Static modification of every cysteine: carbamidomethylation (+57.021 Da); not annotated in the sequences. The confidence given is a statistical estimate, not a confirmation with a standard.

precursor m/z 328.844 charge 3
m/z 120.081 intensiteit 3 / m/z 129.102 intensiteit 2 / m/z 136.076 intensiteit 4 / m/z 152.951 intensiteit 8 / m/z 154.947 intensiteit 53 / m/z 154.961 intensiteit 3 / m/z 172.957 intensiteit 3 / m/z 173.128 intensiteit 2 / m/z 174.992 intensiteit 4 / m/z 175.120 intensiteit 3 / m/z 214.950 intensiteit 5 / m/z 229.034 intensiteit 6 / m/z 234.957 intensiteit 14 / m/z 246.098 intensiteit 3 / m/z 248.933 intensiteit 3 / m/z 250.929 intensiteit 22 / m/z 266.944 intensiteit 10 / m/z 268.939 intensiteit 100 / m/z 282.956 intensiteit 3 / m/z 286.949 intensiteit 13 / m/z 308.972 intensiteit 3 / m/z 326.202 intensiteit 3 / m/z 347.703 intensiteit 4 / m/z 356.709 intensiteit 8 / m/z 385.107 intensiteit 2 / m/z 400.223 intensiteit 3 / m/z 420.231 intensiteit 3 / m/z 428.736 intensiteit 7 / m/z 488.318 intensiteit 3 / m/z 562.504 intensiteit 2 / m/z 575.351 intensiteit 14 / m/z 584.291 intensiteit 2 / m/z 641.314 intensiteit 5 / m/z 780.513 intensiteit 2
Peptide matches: {"GAGSHSLTVR": "90%"}
Mods: none | Explained intensity: 13% | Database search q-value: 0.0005 | Residues the ladder does not order: G1-A2, L7-V9
Marked peaks:
175.12	y_1
347.70	y_6-18^2
356.71	y_6^2
400.22	y_7^2
428.74	y_8^2
488.32	y_4
575.35	y_5

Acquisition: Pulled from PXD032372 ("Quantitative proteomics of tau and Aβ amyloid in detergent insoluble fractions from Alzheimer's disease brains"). The origin of the sample is Homo sapiens. Sample details: material: frontal cortex; clinical group: Alzheimer's disease. The sample was digested using trypsin. These are HCD spectra acquired on Orbitrap Eclipse.